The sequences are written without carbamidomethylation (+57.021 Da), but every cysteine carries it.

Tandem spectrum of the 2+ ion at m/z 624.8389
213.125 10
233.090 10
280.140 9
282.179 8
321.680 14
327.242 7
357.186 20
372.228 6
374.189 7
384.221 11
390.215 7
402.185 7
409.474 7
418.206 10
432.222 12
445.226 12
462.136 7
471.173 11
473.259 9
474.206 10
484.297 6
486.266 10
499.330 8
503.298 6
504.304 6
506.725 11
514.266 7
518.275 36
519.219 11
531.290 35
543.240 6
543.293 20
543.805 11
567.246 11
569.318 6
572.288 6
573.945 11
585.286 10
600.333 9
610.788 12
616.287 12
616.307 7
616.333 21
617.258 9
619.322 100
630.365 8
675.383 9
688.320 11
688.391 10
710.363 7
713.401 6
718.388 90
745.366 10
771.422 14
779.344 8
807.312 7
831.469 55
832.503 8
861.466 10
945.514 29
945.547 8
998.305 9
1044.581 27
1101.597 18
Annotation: y4+ 518.275; y5+ 619.322; y6+ 718.388; y7+ 831.469; y8+ 945.514; y8++ 473.259; y9+ 1044.581; y10+ 1101.597; b4+ 418.206; b5+ 531.290; b6+ 630.365; b5-NH3+ 514.266; b7-H2O+ 713.401; a4+ 390.215; a5+ 503.298; precursor-NH3++ 616.333; internal GVNL 384.221
Proposed sequence: FGVNLVTGWQK, confident
Mods: none | Chemical formula: C59H89N15O15 | Precursor error: -2.4 ppm | Bond coverage: 7 of 10 | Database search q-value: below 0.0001 | Measured neutral mass: 1247.663 Da

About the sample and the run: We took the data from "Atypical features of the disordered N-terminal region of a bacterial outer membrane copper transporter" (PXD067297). Sample: Caulobacter vibrioides NA1000. Sample conditions: strain: NA1000; medium: PYE. Proteolysis was carried out with trypsin. MS used: timsTOF Pro.